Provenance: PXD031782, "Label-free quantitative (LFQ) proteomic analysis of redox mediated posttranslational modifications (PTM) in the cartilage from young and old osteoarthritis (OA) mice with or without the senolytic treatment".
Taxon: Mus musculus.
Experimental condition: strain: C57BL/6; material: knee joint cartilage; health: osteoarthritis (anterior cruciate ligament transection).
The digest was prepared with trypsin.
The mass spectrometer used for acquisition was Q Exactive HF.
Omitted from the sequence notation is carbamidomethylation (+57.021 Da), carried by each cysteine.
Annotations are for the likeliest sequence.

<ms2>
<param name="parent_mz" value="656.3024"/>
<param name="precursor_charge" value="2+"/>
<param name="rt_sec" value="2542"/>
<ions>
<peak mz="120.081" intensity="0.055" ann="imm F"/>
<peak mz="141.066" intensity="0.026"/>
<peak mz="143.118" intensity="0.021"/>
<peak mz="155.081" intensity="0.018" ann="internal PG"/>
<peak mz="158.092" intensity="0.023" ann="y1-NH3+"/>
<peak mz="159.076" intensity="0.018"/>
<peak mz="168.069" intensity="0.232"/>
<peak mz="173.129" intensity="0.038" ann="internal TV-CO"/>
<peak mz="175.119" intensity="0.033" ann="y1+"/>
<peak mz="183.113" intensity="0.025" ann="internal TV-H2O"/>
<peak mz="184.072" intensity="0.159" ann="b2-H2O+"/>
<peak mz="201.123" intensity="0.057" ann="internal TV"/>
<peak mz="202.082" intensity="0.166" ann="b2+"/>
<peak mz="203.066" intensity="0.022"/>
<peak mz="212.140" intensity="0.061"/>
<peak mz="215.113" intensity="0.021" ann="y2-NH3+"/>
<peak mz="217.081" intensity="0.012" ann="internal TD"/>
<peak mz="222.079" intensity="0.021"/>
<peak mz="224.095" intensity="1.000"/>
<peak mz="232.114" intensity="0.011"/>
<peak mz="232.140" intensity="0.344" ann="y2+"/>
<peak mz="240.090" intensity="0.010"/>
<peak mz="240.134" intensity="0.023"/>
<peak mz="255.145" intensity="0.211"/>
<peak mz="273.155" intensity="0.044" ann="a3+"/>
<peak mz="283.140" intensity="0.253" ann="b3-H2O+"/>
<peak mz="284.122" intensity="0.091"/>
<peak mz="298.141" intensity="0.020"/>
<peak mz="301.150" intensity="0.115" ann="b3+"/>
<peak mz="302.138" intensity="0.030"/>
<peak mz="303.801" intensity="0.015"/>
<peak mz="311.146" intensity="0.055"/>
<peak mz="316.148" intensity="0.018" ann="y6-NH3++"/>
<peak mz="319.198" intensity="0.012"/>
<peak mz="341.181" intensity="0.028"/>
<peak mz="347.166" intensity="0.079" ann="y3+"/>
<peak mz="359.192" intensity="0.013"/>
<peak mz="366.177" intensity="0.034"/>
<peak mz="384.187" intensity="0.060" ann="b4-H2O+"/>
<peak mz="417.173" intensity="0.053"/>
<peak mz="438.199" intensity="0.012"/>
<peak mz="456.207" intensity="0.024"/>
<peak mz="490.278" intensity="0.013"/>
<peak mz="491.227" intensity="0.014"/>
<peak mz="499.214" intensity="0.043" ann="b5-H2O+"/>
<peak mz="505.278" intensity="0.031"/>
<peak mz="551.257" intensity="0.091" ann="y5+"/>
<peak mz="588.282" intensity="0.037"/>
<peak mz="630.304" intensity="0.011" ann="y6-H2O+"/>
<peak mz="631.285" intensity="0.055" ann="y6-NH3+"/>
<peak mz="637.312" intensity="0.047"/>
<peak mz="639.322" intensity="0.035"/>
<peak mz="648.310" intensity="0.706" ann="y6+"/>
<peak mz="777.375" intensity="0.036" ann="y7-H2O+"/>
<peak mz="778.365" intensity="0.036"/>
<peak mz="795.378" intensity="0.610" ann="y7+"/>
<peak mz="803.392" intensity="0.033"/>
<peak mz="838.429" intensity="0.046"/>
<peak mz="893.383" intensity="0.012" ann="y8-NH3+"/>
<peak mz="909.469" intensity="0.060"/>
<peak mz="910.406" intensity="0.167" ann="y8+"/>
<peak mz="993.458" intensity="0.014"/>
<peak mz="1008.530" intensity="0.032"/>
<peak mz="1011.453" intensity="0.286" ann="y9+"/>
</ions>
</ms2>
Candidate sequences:
1) (+43.01)-GTVTDFPGFDGR	85%
2) another sequence or form	15%
Chemical formula: C57H82N16O20
Backbone bonds with an ion: 9 of 11
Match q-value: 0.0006
Taxon: Mus musculus
Order not shown by the fragments: G1-T2, G8-F9